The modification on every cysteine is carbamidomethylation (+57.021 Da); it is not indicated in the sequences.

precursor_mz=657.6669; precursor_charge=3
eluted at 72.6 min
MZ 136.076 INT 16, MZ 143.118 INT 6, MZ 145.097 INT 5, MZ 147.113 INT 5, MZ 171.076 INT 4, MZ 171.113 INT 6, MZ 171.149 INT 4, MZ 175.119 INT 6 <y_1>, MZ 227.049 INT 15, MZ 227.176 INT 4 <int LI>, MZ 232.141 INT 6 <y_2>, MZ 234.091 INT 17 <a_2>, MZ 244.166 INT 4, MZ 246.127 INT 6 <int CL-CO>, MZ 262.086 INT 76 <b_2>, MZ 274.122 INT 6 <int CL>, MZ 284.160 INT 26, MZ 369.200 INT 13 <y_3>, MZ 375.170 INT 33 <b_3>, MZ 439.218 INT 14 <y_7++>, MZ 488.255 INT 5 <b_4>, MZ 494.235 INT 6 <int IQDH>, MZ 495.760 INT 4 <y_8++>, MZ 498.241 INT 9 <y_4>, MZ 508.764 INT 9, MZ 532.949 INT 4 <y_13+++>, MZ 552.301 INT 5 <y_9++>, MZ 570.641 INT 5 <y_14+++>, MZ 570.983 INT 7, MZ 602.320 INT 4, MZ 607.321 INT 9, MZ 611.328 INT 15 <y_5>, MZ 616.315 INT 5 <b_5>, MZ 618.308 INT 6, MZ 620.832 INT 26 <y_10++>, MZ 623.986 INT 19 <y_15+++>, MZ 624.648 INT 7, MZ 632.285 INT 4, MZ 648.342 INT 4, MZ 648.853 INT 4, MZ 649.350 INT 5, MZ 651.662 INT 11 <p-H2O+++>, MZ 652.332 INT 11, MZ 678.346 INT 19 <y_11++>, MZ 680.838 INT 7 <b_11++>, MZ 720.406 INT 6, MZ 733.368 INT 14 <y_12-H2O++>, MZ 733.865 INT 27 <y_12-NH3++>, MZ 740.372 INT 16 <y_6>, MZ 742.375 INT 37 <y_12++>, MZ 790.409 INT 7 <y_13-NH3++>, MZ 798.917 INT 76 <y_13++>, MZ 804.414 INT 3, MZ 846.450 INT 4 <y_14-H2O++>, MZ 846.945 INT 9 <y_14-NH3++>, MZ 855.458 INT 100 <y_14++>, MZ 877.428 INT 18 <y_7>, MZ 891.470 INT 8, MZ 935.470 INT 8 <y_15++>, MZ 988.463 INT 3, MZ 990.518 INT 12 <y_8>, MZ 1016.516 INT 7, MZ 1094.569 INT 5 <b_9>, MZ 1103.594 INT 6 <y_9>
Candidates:
1. TCLIQDHLLHEIEHGR [99%]
Modifications: only the fixed ones
Formula: C84H135N27O26S
Theoretical neutral mass: 1969.9792 Da
Mass error: -0.2 ppm
Share of listed intensity explained: 78%
Bonds covered: 15 of 15
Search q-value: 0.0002
Organism: Pristionchus pacificus
Measured neutral mass: 1969.979 Da
Stretches of unproven order: none

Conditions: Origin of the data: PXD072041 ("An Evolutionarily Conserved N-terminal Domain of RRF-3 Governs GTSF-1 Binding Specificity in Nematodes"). Species listed for the study: Caenorhabditis briggsae and Pristionchus pacificus. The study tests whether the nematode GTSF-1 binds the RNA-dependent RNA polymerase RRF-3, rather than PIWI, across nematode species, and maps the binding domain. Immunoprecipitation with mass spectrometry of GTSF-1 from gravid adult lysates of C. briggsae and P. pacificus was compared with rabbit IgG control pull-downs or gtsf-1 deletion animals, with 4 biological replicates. Gravid adult lysate immunoprecipitation; short SDS-PAGE run, in-gel trypsin digestion, StageTip desalting; nano-LC C18 94 min gradient on Q Exactive Plus, top 10 data-dependent acquisition, label-free quantification with MaxQuant. Recorded for this sample: material: whole animals (gravid adults); genotype: wild type; treatment: IgG control (rabbit IgG); time: adult; extract: immunoprecipitation. The digest was prepared with trypsin. Peptides were fragmented with HCD and the spectra were recorded on Q Exactive Plus.